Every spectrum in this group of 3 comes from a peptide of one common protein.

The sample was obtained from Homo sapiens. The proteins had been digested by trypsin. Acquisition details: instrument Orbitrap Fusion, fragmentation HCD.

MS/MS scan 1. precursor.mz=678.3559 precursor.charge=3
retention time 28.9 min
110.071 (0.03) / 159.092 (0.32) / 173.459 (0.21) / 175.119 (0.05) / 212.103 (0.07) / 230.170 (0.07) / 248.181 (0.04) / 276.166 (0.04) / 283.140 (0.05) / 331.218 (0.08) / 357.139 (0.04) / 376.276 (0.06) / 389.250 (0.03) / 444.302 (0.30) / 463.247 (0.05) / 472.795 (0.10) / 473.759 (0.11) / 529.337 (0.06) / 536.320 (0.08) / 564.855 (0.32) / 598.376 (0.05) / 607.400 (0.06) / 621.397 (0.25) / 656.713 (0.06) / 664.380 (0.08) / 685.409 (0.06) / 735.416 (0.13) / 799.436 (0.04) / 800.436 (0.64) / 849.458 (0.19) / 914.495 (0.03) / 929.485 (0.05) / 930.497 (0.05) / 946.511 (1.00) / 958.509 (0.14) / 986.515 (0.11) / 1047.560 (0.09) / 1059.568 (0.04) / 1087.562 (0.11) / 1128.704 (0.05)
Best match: [TMT6plex]-TLPGSDWTPNAQFITR
Certainty: probable
Other candidates: none
Matched peaks: 159.092 is W immonium | 175.119 is y1 | 212.103 is int PN | 230.170 is cleaved tag | 276.166 is y2 | 283.140 is int PNA | 331.218 is b1 | 357.139 is int PGSD | 389.250 is y3 | 444.302 is b2 | 473.759 is y8²⁺ | 536.320 is y4 | 598.376 is b4 | 664.380 is y5 | 685.409 is b5 | 735.416 is y6 | 800.436 is b6 | 849.458 is y7 | 929.485 is y8-NH3 | 946.511 is y8 | 986.515 is b7 | 1047.560 is y9 | 1059.568 is a8 | 1087.562 is b8

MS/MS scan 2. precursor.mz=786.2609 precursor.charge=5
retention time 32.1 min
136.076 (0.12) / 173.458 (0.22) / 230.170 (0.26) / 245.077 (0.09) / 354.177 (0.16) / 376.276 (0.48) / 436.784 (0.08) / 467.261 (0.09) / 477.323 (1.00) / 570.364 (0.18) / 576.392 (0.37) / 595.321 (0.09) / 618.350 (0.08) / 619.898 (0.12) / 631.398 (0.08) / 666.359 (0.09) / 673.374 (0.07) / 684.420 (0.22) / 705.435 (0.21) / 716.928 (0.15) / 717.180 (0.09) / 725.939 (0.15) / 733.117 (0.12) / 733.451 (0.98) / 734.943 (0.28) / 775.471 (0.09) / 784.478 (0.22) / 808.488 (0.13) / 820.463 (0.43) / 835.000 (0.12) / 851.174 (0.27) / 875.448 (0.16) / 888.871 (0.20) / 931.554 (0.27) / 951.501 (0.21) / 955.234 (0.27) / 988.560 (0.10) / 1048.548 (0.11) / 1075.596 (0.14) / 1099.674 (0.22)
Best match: [TMT6plex]-TSPK[TMT6plex]PAVVETVTTAK[TMT6plex]PQQIQALMDEVTK[TMT6plex]
Certainty: confident
Other candidates: none
Matched peaks: 230.170 is cleaved tag | 245.077 is int DE | 354.177 is int PQQ | 376.276 is y1 | 436.784 is b4²⁺ | 467.261 is int PQQI | 477.323 is y2 | 570.364 is b7²⁺ | 576.392 is y3 | 595.321 is int PQQIQ | 619.898 is b8²⁺ | 631.398 is int TTAK[TMT6plex] | 666.359 is int PQQIQA | 684.420 is b9²⁺ | 705.435 is y4 | 725.939 is b10-H2O²⁺ | 733.451 is b15³⁺ | 734.943 is b10²⁺ | 775.471 is b11-H2O²⁺ | 784.478 is b11²⁺ | 808.488 is b17³⁺ | 820.463 is y5 | 835.000 is b12²⁺ | 851.174 is b18³⁺ | 888.871 is b19³⁺ | 931.554 is b20³⁺ | 951.501 is y6 | 955.234 is b21³⁺ | 1099.674 is b15²⁺

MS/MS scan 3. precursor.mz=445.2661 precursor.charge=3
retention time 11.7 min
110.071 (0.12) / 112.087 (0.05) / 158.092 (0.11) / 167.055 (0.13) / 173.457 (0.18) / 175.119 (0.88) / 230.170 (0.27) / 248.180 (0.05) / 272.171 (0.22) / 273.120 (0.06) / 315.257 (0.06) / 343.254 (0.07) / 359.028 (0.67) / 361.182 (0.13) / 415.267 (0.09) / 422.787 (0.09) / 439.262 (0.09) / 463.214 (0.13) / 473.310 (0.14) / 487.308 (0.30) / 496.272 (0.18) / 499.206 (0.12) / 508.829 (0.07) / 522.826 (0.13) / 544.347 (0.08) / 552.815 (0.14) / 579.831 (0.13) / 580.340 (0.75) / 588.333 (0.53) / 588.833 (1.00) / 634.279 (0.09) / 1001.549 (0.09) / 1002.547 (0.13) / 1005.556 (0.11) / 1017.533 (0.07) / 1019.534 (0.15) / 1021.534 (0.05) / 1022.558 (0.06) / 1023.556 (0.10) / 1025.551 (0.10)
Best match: [TMT6plex]-IK[TMT6plex]GSEADR
Certainty: confident
Other candidates: none
Matched peaks: 112.087 is R-NH3 immonium | 158.092 is y1-NH3 | 175.119 is y1 | 230.170 is cleaved tag | 273.120 is y2-NH3 | 315.257 is a1 | 343.254 is b1 | 361.182 is y3 | 422.787 is b4²⁺ | 439.262 is precursor-H2O³⁺ | 487.308 is b5²⁺ | 496.272 is y7²⁺ | 522.826 is b6²⁺ | 580.340 is b7²⁺ | 634.279 is y6

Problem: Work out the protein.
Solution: Methionine--tRNA ligase, cytoplasmic (MARS1, P56192).

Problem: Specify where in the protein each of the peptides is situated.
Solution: TLPGSDWTPNAQFITR (468-483), IKGSEADR (728-735), TSPKPAVVETVTTAKPQQIQALMDEVTK (824-851).

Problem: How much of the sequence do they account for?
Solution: Residue count: 52 covered of 900 total (6%).